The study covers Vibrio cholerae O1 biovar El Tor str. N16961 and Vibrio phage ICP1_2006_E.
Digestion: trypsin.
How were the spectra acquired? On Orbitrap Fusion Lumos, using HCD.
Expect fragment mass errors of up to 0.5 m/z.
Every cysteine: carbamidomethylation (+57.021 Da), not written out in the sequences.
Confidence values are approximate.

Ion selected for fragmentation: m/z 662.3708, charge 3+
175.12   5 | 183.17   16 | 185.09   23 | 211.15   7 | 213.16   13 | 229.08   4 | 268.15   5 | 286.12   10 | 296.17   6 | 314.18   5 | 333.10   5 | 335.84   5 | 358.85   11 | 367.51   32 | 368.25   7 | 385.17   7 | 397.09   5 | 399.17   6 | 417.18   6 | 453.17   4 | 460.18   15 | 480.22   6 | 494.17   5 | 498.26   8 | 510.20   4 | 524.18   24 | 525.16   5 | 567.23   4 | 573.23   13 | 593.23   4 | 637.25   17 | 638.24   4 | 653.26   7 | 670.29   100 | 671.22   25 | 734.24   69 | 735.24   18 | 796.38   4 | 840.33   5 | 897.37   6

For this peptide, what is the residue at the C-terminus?
R = arginine.

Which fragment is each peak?
y1 +R	175.12
y4 +TM(+15.99)T	524.18
y5 +L	637.25
y6 +P	734.24
y6²⁺	367.51
b2 +VL	213.16
b3 +T	314.18
b4 +A	385.17
b5 +L	498.26
b8 +LNA	796.38
b3-H2O	296.17
b5-H2O	480.22
a2	185.09
a3	286.12
y4 iso1	525.16
y5 iso1	638.24
y6 iso1	735.24

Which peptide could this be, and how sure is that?
1. VLTALLNANNGGLPLTM(+15.99)TR 99%